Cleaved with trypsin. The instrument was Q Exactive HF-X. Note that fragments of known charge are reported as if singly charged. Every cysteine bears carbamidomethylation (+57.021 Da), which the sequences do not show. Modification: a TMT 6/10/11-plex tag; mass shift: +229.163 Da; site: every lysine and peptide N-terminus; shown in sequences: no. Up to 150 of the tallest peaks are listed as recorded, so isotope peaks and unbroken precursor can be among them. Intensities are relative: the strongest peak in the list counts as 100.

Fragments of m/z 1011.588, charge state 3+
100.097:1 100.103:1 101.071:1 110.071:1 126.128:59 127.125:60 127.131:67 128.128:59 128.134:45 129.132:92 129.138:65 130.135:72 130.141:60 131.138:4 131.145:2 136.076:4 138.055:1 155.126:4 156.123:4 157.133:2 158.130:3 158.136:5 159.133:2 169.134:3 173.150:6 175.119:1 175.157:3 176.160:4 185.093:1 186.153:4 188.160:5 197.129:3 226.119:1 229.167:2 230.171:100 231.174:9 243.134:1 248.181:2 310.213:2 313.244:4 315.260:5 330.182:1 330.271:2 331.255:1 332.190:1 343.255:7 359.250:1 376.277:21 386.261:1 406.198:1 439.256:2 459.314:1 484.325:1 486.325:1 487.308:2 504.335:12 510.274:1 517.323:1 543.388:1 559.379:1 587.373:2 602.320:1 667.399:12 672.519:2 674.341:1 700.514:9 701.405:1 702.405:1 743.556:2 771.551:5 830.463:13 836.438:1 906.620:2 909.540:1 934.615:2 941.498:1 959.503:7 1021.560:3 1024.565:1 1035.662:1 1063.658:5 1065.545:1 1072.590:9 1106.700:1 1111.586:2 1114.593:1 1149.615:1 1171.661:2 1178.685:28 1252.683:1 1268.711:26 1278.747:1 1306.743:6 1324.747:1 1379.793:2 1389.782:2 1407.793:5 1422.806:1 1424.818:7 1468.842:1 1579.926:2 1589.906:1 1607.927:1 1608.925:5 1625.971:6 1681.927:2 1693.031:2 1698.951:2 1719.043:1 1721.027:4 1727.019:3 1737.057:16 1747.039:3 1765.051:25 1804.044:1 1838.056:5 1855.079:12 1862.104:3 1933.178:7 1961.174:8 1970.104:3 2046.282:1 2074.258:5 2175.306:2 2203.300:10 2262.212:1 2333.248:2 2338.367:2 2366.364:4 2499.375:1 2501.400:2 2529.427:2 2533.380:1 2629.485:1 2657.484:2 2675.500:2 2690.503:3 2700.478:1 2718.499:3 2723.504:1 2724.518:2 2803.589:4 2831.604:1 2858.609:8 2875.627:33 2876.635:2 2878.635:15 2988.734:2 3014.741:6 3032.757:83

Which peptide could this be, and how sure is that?
LKAYEDQTKPVLEYYQK, high

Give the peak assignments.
{"230.171": "cleaved tag", "129.132": "reporter", "3032.757": "prec", "130.135": "reporter", "127.131": "reporter", "129.138": "reporter", "130.141": "reporter", "127.125": "reporter", "128.128": "reporter", "126.128": "reporter", "128.134": "reporter", "1178.685": "b6", "1268.711": "y8", "1765.051": "b9", "376.277": "y1", "1737.057": "a9", "830.463": "y4", "504.335": "y2", "1855.079": "y11", "667.399": "y3", "2203.300": "b13", "700.514": "b2", "1072.590": "y6", "231.174": "cleaved tag isotope", "1961.174": "b11", "959.503": "y5", "343.255": "b1", "1933.178": "a11", "1306.743": "b7", "1625.971": "y9", "2074.258": "b12", "1407.793": "b8", "771.551": "b3", "1063.658": "b5", "315.260": "a1", "1838.056": "y11-NH3", "131.138": "reporter", "136.076": "immonium Y", "2366.364": "b14", "169.134": "int(PV-CO)", "1747.039": "b9-H2O", "197.129": "int(PV)", "2690.503": "y16", "1862.104": "b10", "1727.019": "y10", "1970.104": "y12", "487.308": "y2-NH3", "2657.484": "b16", "439.256": "int(PVLE)", "1379.793": "a8", "934.615": "b4", "1171.661": "y7", "131.145": "reporter", "2333.248": "y15", "672.519": "a2", "2529.427": "b15", "2175.306": "a13", "2338.367": "a14", "1389.782": "b8-H2O", "906.620": "a4", "587.373": "int(QTK)", "743.556": "a3", "310.213": "int(PVL)", "1278.747": "a7", "602.320": "int(PVLEY)", "2262.212": "y14", "1035.662": "a5", "243.134": "int(LE)", "459.314": "int(TK)", "2629.485": "a16", "101.071": "immonium Q", "941.498": "y5-H2O", "486.325": "y2-H2O", "406.198": "int(LEY)", "702.405": "int(DQTK)", "359.250": "y1-NH3"}